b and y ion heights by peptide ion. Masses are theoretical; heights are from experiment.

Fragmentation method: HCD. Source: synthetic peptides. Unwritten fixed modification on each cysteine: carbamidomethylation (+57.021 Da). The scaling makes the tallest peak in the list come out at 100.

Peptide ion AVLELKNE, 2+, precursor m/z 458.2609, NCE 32
148.060 8 y1
171.113 100 b2
262.103 34 y2
284.197 12 b3
373.208 3 y6^2+
390.198 82 y3
413.239 7 b4
503.282 90 y4
632.325 49 y5
745.409 59 y6
844.477 2 y7

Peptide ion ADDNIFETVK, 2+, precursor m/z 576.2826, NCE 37
147.113 42 y1
187.071 56 b2
246.181 28 y2
302.098 21 b3
347.229 54 y3
416.141 16 b4
476.271 38 y4
529.225 6 b5
623.340 100 y5
736.424 21 y6
850.467 11 y7
965.494 12 y8
1080.521 5 y9

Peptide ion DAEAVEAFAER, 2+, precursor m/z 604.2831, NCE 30
175.119 5 y1
187.071 45 b2
304.162 5 y2
316.114 53 b3
375.199 11 y3
387.151 50 b4
486.219 8 b5
522.267 23 y4
593.304 39 y5
722.347 100 y6
821.415 59 y7
892.452 55 y8
1021.495 12 y9

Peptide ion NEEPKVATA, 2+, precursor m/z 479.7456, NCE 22
191.103 22 y2
244.093 67 b2
262.140 2 y3
293.682 4 y6^2+
373.135 38 b3
384.698 2 b7^2+
422.724 4 y8^2+
435.222 13 b8^2+
489.303 3 y5
586.356 100 y6
715.398 54 y7
768.389 20 b7
844.441 3 y8
869.436 7 b8

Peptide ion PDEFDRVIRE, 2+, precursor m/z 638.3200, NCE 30
148.060 20 y1
213.087 13 b2
304.162 3 y2
336.711 24 y5^2+
342.130 5 b3
417.246 3 y3
467.759 19 y7^2+
486.743 2 b8^2+
516.314 5 y4
532.280 100 y8^2+
564.793 19 b9^2+
589.794 8 y9^2+
604.225 11 b5
672.415 9 y5
859.394 2 b7
972.479 3 b8

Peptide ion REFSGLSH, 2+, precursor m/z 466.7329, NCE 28
156.077 100 y1
243.109 35 y2
286.151 1 b2
356.193 1 y3
389.198 2 b7^2+
413.214 1 y4
433.219 1 b3
500.246 1 y5
520.251 2 b4
577.273 14 b5
647.315 2 y6
690.357 37 b6
776.357 1 y7
777.389 70 b7

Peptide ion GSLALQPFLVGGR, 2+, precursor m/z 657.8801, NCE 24
258.145 13 b3
289.162 10 y3
329.182 29 b4
373.221 2 y7^2+
388.230 5 y4
437.251 2 y8^2+
442.266 19 b5
501.314 2 y5
529.311 1 y10^2+
570.325 12 b6
585.853 2 y11^2+
648.383 2 y6
745.436 100 y7
873.494 34 y8
986.578 17 y9
1026.598 1 b10
1057.615 6 y10